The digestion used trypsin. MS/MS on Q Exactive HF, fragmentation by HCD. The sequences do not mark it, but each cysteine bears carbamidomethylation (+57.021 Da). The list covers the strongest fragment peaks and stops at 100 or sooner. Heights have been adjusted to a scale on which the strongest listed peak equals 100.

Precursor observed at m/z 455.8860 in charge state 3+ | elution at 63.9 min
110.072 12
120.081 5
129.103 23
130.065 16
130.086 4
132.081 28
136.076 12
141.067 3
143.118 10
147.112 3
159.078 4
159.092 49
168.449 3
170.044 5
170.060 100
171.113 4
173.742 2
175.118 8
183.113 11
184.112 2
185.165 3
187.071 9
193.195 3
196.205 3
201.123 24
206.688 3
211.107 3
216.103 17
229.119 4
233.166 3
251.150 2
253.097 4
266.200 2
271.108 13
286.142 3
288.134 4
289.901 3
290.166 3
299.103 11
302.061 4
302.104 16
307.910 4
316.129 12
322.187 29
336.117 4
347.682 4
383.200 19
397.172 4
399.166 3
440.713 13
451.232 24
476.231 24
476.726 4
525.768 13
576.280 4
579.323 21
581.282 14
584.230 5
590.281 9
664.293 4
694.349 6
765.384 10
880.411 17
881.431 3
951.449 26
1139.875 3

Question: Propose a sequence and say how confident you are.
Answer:
- WEVADADKEFR: secure

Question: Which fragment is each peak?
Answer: F immonium (120.081); int VA-CO (143.118); int AD-CO (159.078); W immonium (159.092); int VA (171.113); y1 (175.118); int AD (187.071); int EV-CO (201.123); int EV-H2O (211.107); int EV (229.119); int VAD (286.142); a2 (288.134); y4^2+ (290.166); b2 (316.129); y2 (322.187); y5^2+ (347.682); y6^2+ (383.200); y7^2+ (440.713); y3 (451.232); y8^2+ (476.231); y9^2+ (525.768); y4 (579.323); y10-H2O^2+ (581.282); y10^2+ (590.281); y5 (694.349); y6 (765.384); y7 (880.411); y8 (951.449)

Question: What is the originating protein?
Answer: E3 ubiquitin-protein ligase BRE1-like 2 (HUB2, Q9C895), residues 762 to 772; it is shared, with other genes numbering 4.

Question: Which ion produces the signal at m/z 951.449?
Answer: It is y8 at m/z 951.449: the last 8 residues (ADADKEFR), charge 1+.

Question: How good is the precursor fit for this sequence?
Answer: Calculated m/z 455.8860 implies an error of +0.1 ppm.

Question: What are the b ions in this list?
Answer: b2.